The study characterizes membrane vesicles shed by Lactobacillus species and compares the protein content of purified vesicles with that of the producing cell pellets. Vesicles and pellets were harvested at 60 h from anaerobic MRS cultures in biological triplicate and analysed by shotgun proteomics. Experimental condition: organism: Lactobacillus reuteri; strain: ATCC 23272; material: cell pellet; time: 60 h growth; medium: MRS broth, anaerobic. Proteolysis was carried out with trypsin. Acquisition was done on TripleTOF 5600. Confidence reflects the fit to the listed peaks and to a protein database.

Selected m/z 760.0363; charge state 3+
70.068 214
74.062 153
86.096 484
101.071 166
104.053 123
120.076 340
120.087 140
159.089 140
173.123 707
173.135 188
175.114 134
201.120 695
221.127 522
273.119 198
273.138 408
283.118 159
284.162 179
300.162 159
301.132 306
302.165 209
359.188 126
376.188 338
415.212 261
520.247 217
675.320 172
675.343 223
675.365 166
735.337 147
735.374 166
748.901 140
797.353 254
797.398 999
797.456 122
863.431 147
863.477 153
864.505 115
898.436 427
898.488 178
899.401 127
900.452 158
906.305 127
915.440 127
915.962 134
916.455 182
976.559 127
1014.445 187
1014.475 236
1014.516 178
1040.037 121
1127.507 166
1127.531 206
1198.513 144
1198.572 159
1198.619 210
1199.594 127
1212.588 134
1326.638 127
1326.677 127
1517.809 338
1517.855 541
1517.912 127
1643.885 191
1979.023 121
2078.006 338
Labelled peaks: 173.123: a2, 201.120: b2, 86.096: immonium L/I, 376.188: y3, 2078.006: y18, 1014.475: y8, 1198.619: y10, 302.165: b3, 1127.531: y9, 1643.885: y14, 284.162: b3-H2O, 101.071: immonium Q, 675.365: y5, 74.062: a1, 159.089: immonium W, 748.901: y13^2+, 175.114: y1, 915.440: y16^2+, 1326.638: y11
Peptide call: TVTFGEFGLQALDSHWISNR (high)
Modified residues: none
Theoretical neutral mass: 2277.1178 Da
Precursor mass error: -13.5 ppm
Backbone bonds with an ion: 12 of 19
From protein: Large ribosomal subunit protein uL16 (rplP, A5VLJ8)
Order not fixed by the main ion series: T1-V2, G5-E6, G8-L9, D13-H15, W16-I17, S18-N19